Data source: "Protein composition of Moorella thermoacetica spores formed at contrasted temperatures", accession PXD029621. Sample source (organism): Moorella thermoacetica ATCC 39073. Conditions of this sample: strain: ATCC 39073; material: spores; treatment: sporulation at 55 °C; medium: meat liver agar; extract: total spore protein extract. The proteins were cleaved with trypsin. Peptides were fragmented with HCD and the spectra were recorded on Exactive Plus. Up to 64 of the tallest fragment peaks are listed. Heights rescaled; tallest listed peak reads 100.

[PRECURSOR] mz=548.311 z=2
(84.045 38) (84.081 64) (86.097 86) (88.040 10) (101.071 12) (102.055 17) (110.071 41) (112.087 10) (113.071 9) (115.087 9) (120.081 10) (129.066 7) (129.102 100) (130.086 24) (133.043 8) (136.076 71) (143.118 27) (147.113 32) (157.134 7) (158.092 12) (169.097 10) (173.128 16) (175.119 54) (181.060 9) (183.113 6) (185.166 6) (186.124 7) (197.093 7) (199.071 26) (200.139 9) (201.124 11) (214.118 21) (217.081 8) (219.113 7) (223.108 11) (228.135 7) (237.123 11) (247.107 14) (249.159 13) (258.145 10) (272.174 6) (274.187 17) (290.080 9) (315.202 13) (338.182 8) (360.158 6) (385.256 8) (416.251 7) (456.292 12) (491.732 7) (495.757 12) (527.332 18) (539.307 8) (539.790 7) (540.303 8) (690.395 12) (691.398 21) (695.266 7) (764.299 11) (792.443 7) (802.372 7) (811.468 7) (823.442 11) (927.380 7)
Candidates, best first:
- VNAGGPAITPAK, 0.90
Modifications: none
Formula: C48H82N14O15
Theoretical neutral mass: 1094.6084 Da
Share of listed intensity explained: 36%
Cleavages seen: 5 of 11
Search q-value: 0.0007
Observed mass: 1094.607 Da
Fragment assignments: 84.08 immonium K-NH3; 86.10 immonium L/I; 129.10 y1-H2O; 130.09 y1-NH3; 147.11 y1; 186.12 a2; 197.09 b2-NH3; 200.14 y2-H2O; 201.12 y2-NH3; 214.12 b2; 315.20 y3; 416.25 y4; 539.31 prec-H2O++; 811.47 y9